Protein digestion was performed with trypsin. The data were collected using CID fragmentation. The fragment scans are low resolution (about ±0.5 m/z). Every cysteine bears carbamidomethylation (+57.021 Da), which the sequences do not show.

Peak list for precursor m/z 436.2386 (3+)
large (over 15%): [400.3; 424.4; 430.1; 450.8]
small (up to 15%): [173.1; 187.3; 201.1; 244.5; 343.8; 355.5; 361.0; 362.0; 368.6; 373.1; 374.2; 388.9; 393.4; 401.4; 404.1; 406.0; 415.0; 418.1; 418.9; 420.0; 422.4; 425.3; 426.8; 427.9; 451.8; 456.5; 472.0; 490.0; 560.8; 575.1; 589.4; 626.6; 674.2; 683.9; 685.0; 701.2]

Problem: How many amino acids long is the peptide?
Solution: The peptide is 12 residues long.

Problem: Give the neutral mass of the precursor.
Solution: 1305.694 Da; that is (m/z − 1.00728) times 3.

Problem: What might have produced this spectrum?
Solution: EGGYTLNISKPK [firm]

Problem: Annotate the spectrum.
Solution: y(6)++ 343.8, y(7)++ 400.3, b(8)++ 424.4, p-H2O+++ 430.1, y(8)++ 450.8, y(10)++ 560.8, y(11)++ 589.4